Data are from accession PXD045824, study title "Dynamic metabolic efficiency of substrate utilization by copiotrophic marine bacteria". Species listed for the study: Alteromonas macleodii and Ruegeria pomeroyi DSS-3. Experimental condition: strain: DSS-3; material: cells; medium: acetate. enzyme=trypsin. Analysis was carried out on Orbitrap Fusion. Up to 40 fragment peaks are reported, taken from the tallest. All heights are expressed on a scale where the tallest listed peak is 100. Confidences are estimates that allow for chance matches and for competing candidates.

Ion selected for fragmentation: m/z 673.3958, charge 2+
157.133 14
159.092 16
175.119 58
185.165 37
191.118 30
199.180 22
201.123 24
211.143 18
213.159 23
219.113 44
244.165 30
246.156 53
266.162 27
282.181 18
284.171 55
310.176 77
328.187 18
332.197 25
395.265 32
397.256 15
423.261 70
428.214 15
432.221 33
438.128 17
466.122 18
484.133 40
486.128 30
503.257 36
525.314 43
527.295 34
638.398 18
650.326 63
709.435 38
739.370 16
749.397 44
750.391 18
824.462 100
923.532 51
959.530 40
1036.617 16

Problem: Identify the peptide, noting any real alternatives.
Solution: [Gln->pyro-Glu]-QVVLVDALGAIHK (prob. 0.99)

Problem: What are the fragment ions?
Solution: y2-H2O 266.162, a3 282.181, y2 284.171, b3 310.176, LVD internal 328.187, a4 395.265, y3 397.256, b4 423.261, y5 525.314, y6 638.398, y7 709.435, y8 824.462, y9 923.532, y10 1036.617

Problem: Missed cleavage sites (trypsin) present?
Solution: Count: 0.

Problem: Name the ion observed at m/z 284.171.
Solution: It is y2 at m/z 284.171: the last 2 residues (HK), charge 1+.

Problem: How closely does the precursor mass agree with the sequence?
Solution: The calculated m/z is 673.3955, so the error is +0.4 ppm.

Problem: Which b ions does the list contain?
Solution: b3 and b4.